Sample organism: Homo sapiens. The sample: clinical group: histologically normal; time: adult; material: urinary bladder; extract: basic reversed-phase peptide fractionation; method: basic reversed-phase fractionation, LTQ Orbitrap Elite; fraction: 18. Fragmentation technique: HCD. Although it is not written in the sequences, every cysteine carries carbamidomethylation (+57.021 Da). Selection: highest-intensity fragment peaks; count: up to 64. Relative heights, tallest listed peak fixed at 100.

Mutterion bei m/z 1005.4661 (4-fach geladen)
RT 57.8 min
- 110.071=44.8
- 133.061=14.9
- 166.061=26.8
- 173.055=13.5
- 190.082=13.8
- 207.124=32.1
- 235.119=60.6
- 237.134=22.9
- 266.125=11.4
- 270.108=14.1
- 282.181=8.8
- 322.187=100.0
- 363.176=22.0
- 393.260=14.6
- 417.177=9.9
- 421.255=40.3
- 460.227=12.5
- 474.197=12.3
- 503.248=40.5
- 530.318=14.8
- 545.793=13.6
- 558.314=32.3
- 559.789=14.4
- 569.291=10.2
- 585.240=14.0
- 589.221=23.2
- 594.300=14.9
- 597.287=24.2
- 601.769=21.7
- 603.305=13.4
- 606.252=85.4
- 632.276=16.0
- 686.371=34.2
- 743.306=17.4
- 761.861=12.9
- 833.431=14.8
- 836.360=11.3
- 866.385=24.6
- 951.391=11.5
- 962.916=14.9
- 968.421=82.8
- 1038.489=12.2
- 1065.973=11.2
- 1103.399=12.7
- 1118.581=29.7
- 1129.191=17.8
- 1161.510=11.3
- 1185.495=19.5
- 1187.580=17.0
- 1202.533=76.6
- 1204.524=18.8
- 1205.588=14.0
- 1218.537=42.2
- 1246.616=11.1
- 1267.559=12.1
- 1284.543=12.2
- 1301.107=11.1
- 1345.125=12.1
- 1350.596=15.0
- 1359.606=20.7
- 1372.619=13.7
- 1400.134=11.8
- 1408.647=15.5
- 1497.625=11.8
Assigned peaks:
H immonium 110.07
y1 133.06
y2-NH3 173.06
y2 190.08
internal PH-CO 207.12
internal PH 235.12
internal HV 237.13
internal HQ 266.13
internal PGD 270.11
internal PLA 282.18
b3 322.19
internal HPQ 363.18
a4 393.26
internal PGDF 417.18
b4 421.26
internal PHPQ 460.23
internal PGDFG 474.20
b9²⁺ 503.25
a5 530.32
b5 558.31
b10²⁺ 559.79
y6-NH3 589.22
b11-H2O²⁺ 594.30
internal PHPQH 597.29
y11²⁺ 601.77
b11²⁺ 603.31
y6 606.25
internal PQHPGD 632.28
b6 686.37
y7 743.31
b7 833.43
y9-NH3 951.39
y9 968.42
y19-H2O²⁺ 1038.49
b10 1118.58
b21²⁺ 1161.51
y11-NH3 1185.50
b11-H2O 1187.58
y11 1202.53
b11 1205.59
b22²⁺ 1218.54
b25-NH3²⁺ 1350.60
y13 1372.62
b26-NH3²⁺ 1400.13
b26²⁺ 1408.65
ID: AIHVHQFGDLSQGCESTGPHYNPLAVPHPQHPGDFGN isolated at M+1 [probable, 85%]
Modified residues: only the fixed ones | Molecular formula: C177H253N53O54S | Share of listed intensity explained: 81% | Bond coverage: 17 of 36 | Protein match: Extracellular superoxide dismutase [Cu-Zn] (SOD3, P08294) | Location: 112-148 | Protein's organism: Homo sapiens | Precursor neutral mass: 4017.835 Da (M+1 peak) | Residues whose order the peaks leave open: A1-H3, G8-D9, Q12-Y21, P23-L24, A25-V26, P27-H28, P29-Q30, P32-F35